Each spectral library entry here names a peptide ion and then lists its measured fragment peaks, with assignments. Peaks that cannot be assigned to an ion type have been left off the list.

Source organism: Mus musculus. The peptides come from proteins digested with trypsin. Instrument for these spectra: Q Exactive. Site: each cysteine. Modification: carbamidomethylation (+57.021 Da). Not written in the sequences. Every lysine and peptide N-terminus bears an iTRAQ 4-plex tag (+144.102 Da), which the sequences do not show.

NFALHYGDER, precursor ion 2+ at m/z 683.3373
102.055	39 E immonium;
110.071	306 H immonium;
112.087	33 R-NH3 immonium;
136.076	104 Y immonium;
145.108	256 intact tag;
158.092	64 y1-NH3;
175.119	430 y1;
231.157	70 a1;
251.150	73 int. LH;
259.152	282 b1;
273.134	92 int. HY-CO;
286.151	41 y2-H2O;
287.135	58 y2-NH3;
301.129	118 int. HY;
304.161	999 y2;
322.187	64 int. ALH;
336.119	45 int. YGD;
378.226	71 a2;
406.221	185 b2;
449.263	83 a3;
473.178	89 int. HYGD;
476.210	62 y4;
477.258	489 b3;
562.347	49 a4;
590.342	228 b4;
639.274	165 y5;
699.406	40 a5;
727.401	50 b5;
759.308	52 y6-NH3;
776.333	226 y6;
889.417	147 y7;
960.453	130 y8;
1107.522	131 y9
Estimated confidence: 0.99

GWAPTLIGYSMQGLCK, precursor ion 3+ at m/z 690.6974
101.071	90 Q immonium;
104.053	106 M immonium;
133.043	82 C(cam) immonium;
136.076	690 Y immonium;
145.108	217 intact tag;
159.092	96 W immonium;
290.113	91 int. GYS-H2O;
291.215	726 y1;
308.124	100 int. GYS;
388.209	165 b2;
431.252	78 a3;
451.245	611 y2;
459.247	999 b3;
564.330	89 y3;
621.351	739 y4;
639.338	429 b5-H2O;
657.349	464 b5;
732.384	279 y5-NH3;
742.435	161 a6;
749.412	188 y5;
752.422	198 b6-H2O;
770.433	470 b6;
880.451	147 y6;
883.516	138 b7;
940.538	175 b8;
967.484	225 y7;
1187.572	126 y9
Estimated confidence: 0.99